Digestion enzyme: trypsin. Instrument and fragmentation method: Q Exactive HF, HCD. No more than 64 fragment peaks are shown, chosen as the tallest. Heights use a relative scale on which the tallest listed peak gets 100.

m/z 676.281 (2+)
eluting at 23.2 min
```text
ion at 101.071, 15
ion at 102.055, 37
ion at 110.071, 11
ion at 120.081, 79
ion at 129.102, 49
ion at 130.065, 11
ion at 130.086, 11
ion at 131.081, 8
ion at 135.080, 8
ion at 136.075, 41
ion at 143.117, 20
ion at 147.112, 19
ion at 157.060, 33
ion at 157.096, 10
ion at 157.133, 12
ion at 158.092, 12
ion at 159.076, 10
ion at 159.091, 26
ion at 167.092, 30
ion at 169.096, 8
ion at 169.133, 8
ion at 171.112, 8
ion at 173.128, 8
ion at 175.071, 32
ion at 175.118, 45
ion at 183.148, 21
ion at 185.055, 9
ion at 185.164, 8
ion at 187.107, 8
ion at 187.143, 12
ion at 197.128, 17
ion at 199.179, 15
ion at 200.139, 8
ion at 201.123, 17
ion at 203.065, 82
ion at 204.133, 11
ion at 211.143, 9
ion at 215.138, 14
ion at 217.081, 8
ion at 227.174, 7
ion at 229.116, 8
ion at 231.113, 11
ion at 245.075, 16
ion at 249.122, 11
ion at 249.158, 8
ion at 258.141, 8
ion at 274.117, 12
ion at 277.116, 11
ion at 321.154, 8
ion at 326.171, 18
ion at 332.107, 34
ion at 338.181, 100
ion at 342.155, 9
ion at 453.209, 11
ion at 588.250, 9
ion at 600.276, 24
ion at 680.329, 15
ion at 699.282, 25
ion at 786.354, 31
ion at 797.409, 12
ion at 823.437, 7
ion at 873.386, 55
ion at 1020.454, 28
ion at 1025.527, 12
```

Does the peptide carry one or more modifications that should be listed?
No, nothing to report.

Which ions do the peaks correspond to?
102.055 -> imm(E), 120.081 -> imm(F), 136.075 -> imm(Y), 158.092 -> y1-NH3, 159.091 -> imm(W), 175.071 -> a2, 175.118 -> y1, 185.055 -> b2-H2O, 203.065 -> b2, 217.081 -> internal-DE-CO, 245.075 -> internal-DE, 249.122 -> internal-EF-CO, 274.117 -> internal-SW, 277.116 -> internal-EF, 321.154 -> y2-NH3, 332.107 -> b3, 338.181 -> y2, 453.209 -> y3, 600.276 -> y4, 786.354 -> y5, 873.386 -> y6, 1020.454 -> y7

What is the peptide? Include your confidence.
SDEFSWFDYR (0.99)

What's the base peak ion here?
The ion y2 accounts for m/z 338.181: the last 2 residues (YR), charge 1+.